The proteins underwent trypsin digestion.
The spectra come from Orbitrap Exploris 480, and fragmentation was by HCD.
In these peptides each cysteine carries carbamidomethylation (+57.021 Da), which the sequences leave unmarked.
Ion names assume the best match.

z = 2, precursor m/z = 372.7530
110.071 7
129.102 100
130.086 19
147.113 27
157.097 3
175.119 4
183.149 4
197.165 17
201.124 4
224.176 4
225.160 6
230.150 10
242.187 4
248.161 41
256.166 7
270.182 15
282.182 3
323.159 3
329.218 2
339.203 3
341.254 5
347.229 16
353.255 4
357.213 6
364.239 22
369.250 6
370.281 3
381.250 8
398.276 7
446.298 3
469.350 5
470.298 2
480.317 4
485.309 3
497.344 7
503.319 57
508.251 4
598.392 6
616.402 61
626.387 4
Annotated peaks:
ion	m/z
y1 +K	147.113
y2 +T	248.161
y3 +V	347.229
y4 +V	446.298
y5 +G	503.319
y6 +L	616.402
b2 +KL	242.187
b4 +GV	398.276
b5 +V	497.344
b6 +T	598.392
y1-H2O	129.102
y1-NH3	130.086
y2-H2O	230.150
y3-H2O	329.218
y5-H2O	485.309
b2-H2O	224.176
b2-NH3	225.160
b3-NH3	282.182
b4-NH3	381.250
b5-NH3	480.317
a4	370.281
a5	469.350
parent-NH3++	364.239
internal GV	157.097
internal VT	201.124
internal GVV	256.166
internal LGV	270.182
internal GVVT	357.213
internal LGVV	369.250
Match: KLGVVTK, high, 99%
Bond coverage: 6 of 6; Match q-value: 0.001; Neutral mass: 743.491 Da; Cleavage: one end was not made by the enzyme; Order not fixed by the main ion series: none